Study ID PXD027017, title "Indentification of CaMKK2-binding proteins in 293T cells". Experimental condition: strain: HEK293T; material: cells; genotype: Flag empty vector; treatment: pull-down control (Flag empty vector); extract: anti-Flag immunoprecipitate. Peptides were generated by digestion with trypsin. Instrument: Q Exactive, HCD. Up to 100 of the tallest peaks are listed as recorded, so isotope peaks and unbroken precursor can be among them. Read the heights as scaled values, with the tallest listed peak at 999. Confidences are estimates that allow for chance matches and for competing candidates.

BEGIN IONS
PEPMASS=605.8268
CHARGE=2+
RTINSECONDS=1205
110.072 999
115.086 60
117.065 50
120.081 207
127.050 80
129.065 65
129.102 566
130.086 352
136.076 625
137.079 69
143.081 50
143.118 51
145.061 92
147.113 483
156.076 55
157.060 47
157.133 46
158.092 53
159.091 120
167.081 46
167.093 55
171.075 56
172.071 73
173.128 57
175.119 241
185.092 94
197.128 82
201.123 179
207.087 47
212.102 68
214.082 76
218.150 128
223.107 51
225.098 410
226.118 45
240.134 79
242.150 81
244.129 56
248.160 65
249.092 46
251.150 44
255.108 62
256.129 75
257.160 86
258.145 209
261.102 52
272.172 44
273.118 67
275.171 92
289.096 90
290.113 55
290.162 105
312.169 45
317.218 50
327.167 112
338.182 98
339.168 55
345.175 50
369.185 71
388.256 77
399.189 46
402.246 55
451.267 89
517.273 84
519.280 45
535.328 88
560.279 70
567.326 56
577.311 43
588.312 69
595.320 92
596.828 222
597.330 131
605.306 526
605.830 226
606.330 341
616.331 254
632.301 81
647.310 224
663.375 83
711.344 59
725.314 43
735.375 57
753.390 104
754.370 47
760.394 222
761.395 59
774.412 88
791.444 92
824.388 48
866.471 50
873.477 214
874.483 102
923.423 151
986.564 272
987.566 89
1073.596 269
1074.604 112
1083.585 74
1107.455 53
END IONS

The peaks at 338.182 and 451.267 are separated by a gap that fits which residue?
Delta = 113.085; match: leucine or isoleucine (L/I) (residue mass 113.084).

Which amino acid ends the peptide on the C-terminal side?
R (arginine).

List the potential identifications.
HSLLLSSSPNR
Estimated confidence: highly likely
Not ruled out: none close

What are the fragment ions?
Imm-H 110.072
y1-NH3 158.092
y1 175.119
b2-H2O 207.087
b2 225.098
b3 338.182
y3-NH3 369.185
b4 451.267
y5 560.279
prec-H2O 2+ 596.828
prec-H2O 2+ iso1 597.330
prec 2+ 605.830
y6 647.310
y7 760.394
y7 iso1 761.395
y8 873.477
y8 iso1 874.483
y9 986.564
y9 iso1 987.566
y10 1073.596
y10 iso1 1074.604